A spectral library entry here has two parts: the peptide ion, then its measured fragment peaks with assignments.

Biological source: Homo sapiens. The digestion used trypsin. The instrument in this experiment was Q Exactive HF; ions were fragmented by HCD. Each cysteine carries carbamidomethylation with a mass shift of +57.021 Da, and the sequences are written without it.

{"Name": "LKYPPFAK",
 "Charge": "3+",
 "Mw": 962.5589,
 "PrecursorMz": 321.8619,
 "m_z": [70.0658,72.0815,84.0451,84.0814,86.0970,88.0398,101.0713,110.0716,112.0872,115.0869,120.0810,129.1024,130.0865,136.0758,141.1024,143.1180,147.1129,158.0928,169.0973,173.1284,175.1191,190.0978,191.1180,197.1290,200.1397,201.1234,217.1341,218.1504,231.1125,237.6576,242.1863,245.1287,246.1814,247.1447,249.1240,258.1547,267.1494,272.1721,274.1555,280.1665,288.2032,292.1535,295.1445,304.1765,305.1616,313.1596,316.1655,320.1605,330.1824,347.2301,362.2041,365.2197,385.2586,387.2401,389.2185,401.2880,405.2499,417.2124,462.2720,475.2888,494.2988,502.3028,546.3268,559.3241],
 "RelativeIntensity": [100,11,4,28,55,3,3,7,2,2,89,43,15,10,7,10,34,4,5,5,18,4,3,2,3,4,4,15,3,12,9,5,6,2,2,3,11,9,2,3,4,3,2,3,10,4,3,6,2,12,3,11,2,3,2,2,10,9,11,5,14,3,9,6],
 "ann": ["imm(P)","","","imm(K-NH3)","imm(L/I)","","","","","","imm(F)","y1-H2O","y1-NH3","imm(Y)","","","y1","","","","","","","","y2-H2O","y2-NH3","int(PF-CO)","y2","","","b2","int(PF)","","","","","","","","y5++","","","","","","","int(PFA)","","","","","y3","","b3-H2O","int(KYP)","","b3","","y4","","","b4","","y5"]}
Match confidence: 99%

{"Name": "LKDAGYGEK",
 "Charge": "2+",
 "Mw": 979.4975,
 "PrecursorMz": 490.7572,
 "m_z": [70.0659,72.0815,74.0608,84.0450,84.0814,86.0970,101.0714,101.1078,102.0552,110.0717,112.0874,115.0870,120.0810,129.1024,130.0867,136.0759,143.0820,147.1130,155.0816,158.0925,173.1290,175.1191,186.1246,195.0771,201.1239,204.1340,215.1399,217.1366,226.1190,229.1300,242.1863,243.1329,244.1333,246.1823,258.1448,272.1728,276.1557,297.1571,305.6748,333.1765,334.1843,357.2147,361.1993,375.2363,419.9952,425.7002,434.2146,455.2307,472.3129,473.2508,474.2275,481.7554,482.2441,496.2491,513.2889,553.2623,610.3439,624.2968,627.7830,636.2888,667.3650,738.4089,739.3262,867.4251],
 "RelativeIntensity": [16,12,6,7,28,29,3,2,5,10,5,5,3,100,9,10,3,20,3,5,2,38,2,2,3,3,2,3,6,6,5,3,6,3,4,4,4,2,8,5,2,2,3,3,3,5,14,2,9,8,3,3,2,2,4,6,10,8,2,4,12,4,34,4],
 "ann": ["","","","imm(E-H2O)","imm(K-NH3)","imm(L/I)","","imm(K)","imm(E)","","","","","y1-H2O","y1-NH3","imm(Y)","","y1","","","","","","","","","","","","","b2","","","","y2-H2O","","y2","","","y3","","b3","","","","y8-NH3++","y8++","","","","","precursor-H2O++","precursor-NH3++","","","y5","","y6","","","","","y7","y8"]}
Match confidence: 99%

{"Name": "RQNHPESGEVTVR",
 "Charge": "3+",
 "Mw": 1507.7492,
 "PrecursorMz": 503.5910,
 "m_z": [110.0717,120.0809,127.0869,129.1025,130.0861,136.0761,141.0658,147.1129,149.0446,175.1190,187.0871,193.0975,199.1072,200.1383,201.1224,205.4683,218.1502,226.1181,227.1032,240.1335,243.1088,254.6422,258.1626,261.1561,272.1710,277.1567,281.0515,286.1555,299.0619,301.1294,314.1356,357.1925,365.6633,381.6833,399.2097,404.2298,410.7008,415.0349,459.7009,478.2449,486.2685,487.2537,487.7489,494.2392,508.2741,519.2387,536.2701,561.2621,594.2980,637.3014,656.3198,657.3208,660.3720,691.3198,692.3047,709.3253,712.2998,730.3167,747.3970,785.3724,821.3468,876.4423,877.4133,973.4929],
 "RelativeIntensity": [18,22,18,81,13,15,7,38,10,33,7,22,15,10,9,12,100,7,16,12,7,13,17,9,10,8,7,49,18,7,7,22,8,11,7,32,7,8,8,7,10,24,7,10,24,10,53,7,8,9,10,14,7,7,16,6,10,9,46,10,12,22,10,13],
 "ann": ["imm(H)","","","","","","","","","y1","","","","","","","","","","","","","","","","","","","","","int(PES)","","","b6++","b3","","","","","y9-H2O++","","y9++","","","a4","b4-NH3","b4","","","","","","y6","","","","","","y7","","","y8","","y9"]}
Match confidence: 99%

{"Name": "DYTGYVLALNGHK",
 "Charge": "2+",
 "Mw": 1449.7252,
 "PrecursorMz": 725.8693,
 "m_z": [101.0713,102.0554,110.0717,120.0813,129.1025,130.0867,131.1185,136.0758,143.1180,147.1130,159.1135,171.1132,175.1192,177.1026,183.1124,200.1397,201.1237,205.0975,205.4723,207.1128,228.1348,232.1409,233.1290,235.1081,242.1508,251.1039,251.1506,258.1449,259.0743,272.1718,277.0861,279.0982,290.1463,300.1549,304.1622,364.2354,400.2311,403.2307,502.3015,631.3406,639.3560,663.2737,742.3649,749.3631,752.4455,779.3815,817.4175,829.4065,836.8885,851.5242,874.4423,887.4388,893.4193,905.4470,966.9481,1003.4830,1008.4421,1040.5188,1068.5118,1071.5916,1086.5420,1150.5260,1172.6400,1194.6129],
 "RelativeIntensity": [21,23,59,81,53,17,20,100,60,36,33,34,67,28,20,46,14,16,14,22,14,21,17,27,17,41,21,13,22,14,20,18,22,18,21,13,48,33,29,50,24,13,14,13,34,25,28,13,27,28,77,27,20,27,23,49,28,15,20,20,38,14,15,14],
 "ann": ["","","imm(H)","","y1-H2O","y1-NH3","","imm(Y)","","y1","","","","","","","","","","","","","","","","a2","","","","","","b2","","","","","","","","","y6","","","","y7","","","","","y8","","","","","","","","","","y10","","b11-NH3","y11",""]}
Match confidence: 99%